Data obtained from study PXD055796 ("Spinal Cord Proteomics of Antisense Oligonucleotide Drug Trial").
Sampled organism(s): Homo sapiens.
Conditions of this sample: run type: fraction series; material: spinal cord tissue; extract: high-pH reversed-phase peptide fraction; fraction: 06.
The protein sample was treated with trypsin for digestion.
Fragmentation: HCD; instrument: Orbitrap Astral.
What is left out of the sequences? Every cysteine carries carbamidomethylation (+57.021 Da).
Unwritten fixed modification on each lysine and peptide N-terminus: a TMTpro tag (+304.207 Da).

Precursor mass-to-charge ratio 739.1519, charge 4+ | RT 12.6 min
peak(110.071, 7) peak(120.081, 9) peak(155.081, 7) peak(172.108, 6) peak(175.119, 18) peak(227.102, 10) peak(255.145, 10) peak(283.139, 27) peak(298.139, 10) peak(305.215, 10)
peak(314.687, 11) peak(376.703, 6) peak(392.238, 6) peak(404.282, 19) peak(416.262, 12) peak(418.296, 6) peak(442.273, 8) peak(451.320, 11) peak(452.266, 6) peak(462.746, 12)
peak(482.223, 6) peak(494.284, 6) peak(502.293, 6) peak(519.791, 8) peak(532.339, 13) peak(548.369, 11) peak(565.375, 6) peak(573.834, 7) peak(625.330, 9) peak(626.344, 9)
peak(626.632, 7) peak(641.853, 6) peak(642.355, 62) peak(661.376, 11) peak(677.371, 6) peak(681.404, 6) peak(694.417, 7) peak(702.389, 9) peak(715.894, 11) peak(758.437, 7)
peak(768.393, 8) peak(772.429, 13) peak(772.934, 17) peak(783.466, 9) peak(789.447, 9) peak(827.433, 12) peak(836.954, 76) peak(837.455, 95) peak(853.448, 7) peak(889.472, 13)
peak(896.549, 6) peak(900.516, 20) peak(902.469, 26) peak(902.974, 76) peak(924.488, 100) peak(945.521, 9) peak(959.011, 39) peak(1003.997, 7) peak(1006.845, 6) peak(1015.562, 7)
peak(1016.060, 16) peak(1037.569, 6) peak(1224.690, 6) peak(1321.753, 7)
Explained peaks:
  175.119 y1
  416.262 y4
  642.355 y6
  827.433 y8
  924.488 y9
  462.746 y9²⁺
  1037.569 y10
  404.282 b1
  532.339 b2
  789.447 b4
  715.894 b10²⁺
  772.429 b11²⁺
  836.954 b12²⁺
  902.469 b13²⁺
  959.011 b14²⁺
  1015.562 b15²⁺
  625.330 y6-NH3
  376.703 y7-H2O²⁺
  1224.690 b8-H2O
  641.853 b9-NH3²⁺
  155.081 int. PG
  227.102 int. PE
  283.139 int. PGQ
  298.139 int. PEA
  305.215 whole tag
  772.934 b11²⁺ M+1
  837.455 b12²⁺ M+1
  1016.060 b15²⁺ M+1
ID: VQQELSRPGMLEMLLPGQPEAVAR (secure)
Chemical formula: C122[13C]7H218N34[15N]2O38S2; Precursor error: -2.2 ppm; Intensity explained: 64%; Order taken from the database: Q3-E4, L5-M10, G17-Q18, P19-E20, A21-A23